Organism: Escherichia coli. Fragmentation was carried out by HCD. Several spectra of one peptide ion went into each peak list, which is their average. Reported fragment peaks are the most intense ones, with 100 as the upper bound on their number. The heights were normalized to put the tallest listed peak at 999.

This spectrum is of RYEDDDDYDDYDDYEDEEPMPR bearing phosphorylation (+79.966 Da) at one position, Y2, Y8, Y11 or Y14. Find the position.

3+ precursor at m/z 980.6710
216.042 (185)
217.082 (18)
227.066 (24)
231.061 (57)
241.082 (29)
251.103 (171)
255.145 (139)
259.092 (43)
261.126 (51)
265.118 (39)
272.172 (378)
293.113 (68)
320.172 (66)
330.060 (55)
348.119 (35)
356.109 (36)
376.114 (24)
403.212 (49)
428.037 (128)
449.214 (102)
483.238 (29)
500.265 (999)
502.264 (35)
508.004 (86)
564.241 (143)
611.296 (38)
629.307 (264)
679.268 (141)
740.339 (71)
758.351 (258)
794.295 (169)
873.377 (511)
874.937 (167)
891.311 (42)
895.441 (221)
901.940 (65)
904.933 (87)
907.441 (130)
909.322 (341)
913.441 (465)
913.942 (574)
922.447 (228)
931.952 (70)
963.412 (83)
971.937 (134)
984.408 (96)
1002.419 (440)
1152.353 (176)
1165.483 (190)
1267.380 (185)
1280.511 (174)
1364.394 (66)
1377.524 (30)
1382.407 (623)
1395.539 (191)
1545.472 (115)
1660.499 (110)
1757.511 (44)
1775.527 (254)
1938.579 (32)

The site turns out to be Y8: RYEDDDDY(ph)DDYDDYEDEEPMPR. Supporting ion data: b8 at 1152.353, b9 at 1267.380 and b10 at 1382.407. Fit: Y8, not Y11. For b4 at 564.241, b6 at 794.295 and b7 at 909.322, Y8 gives a match and placement on Y2 gives none. b10 at 1382.407, y11 at 1395.539 and b13 at 1775.527 can be explained by Y8 but not by Y14.

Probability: 0.99
Fragment matches:
- 216.042: immonium Y(ph)
- 231.061: int DD
- 241.082: int EE-H2O
- 255.145: y2-NH3
- 259.092: int EE
- 265.118: int YE-CO
- 272.172: y2
- 293.113: int YE
- 320.172: b2
- 403.212: y3
- 449.214: b3
- 483.238: y4-NH3
- 500.265: y4
- 564.241: b4
- 611.296: y5-H2O
- 629.307: y5
- 679.268: b5
- 740.339: y6-H2O
- 758.351: y6
- 794.295: b6
- 873.377: y7
- 891.311: b7-H2O
- 909.322: b7
- 984.408: y8-H2O
- 1002.419: y8
- 1152.353: b8
- 1165.483: y9
- 1267.380: b9
- 1280.511: y10
- 1364.394: b10-H2O
- 1377.524: y11-H2O
- 1382.407: b10
- 1395.539: y11
- 1545.472: b11
- 1660.499: b12
- 1757.511: b13-H2O
- 1775.527: b13
- 1938.579: b14